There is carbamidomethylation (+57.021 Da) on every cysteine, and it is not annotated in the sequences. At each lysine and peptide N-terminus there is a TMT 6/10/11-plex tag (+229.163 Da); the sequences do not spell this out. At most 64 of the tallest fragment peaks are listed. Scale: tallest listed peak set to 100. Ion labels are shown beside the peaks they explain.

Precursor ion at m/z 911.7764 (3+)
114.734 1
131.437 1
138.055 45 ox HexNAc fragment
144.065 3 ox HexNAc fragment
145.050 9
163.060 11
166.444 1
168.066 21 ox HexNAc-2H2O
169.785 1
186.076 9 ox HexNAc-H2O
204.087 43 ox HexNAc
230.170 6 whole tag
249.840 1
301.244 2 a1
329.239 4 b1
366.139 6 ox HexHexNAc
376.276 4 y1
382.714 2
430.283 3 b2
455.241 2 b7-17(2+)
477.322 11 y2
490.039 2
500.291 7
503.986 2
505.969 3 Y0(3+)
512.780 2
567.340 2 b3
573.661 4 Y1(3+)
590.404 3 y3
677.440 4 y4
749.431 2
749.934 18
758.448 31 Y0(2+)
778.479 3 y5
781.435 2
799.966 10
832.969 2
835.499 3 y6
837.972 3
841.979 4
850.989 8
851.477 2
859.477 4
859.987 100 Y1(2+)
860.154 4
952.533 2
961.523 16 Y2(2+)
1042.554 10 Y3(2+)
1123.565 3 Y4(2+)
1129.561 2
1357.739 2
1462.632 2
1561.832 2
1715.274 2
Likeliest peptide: VTHN[Glycan:HexNAc2Hex5]GTSITK picked at isotope +1
Conf.: 90%
Modified residues: an N-glycan of composition HexNAc2Hex5 on N4
Formula: C106[13C]8H192N18[15N]2O55
Monoisotopic mass: 2731.3051 Da
Intensity explained: 75%
Cleavages seen: 9 of 9
Order not fixed by the main ion series: none

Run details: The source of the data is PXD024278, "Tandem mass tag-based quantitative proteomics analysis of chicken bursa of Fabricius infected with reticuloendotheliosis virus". Sample: Gallus gallus. Experimental condition: strain: specific-pathogen-free chicken; material: bursa of Fabricius; fraction: 8. Digestion enzyme: trypsin. Data were collected with HCD fragmentation on Q Exactive Plus.